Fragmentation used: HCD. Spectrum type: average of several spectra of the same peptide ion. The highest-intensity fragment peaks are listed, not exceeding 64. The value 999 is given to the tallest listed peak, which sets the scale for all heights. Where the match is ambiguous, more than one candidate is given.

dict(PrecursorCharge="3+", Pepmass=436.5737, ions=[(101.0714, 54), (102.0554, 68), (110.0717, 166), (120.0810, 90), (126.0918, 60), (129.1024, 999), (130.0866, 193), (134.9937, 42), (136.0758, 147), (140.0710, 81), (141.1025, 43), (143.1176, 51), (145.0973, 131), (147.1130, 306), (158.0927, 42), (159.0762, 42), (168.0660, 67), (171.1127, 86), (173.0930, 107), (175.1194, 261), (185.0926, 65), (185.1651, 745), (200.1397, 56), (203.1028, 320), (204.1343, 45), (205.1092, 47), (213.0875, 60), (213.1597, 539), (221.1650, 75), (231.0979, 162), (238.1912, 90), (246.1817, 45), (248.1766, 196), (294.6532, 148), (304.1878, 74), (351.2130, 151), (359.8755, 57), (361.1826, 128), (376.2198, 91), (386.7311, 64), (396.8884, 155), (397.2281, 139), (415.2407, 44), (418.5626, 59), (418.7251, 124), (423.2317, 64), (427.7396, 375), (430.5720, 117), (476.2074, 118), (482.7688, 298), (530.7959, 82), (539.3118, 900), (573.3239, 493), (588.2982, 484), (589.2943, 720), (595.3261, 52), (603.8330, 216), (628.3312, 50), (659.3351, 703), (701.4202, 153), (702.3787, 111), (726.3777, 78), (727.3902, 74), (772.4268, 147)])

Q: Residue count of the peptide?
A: Residue count: 10.

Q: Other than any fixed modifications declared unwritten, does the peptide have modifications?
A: No modification to report.

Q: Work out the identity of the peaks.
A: y1 +R = 175.1194, y4++ +RYL = 304.1878, y6++ +ND = 418.7251, y7++ +K = 482.7688, y8++ +L = 539.3118, y8+++ = 359.8755, y9++ +E = 603.8330, b2 +TE = 231.0979, y1-NH3 = 158.0927, y8-NH3++ = 530.7959, y9-NH3++ = 595.3261, b2-H2O = 213.0875, a2 = 203.1028, parent-H2O+++ = 430.5720, immonium E = 102.0554, immonium Y = 136.0758

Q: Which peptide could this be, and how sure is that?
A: {"TELKNDRYLR": "99%"}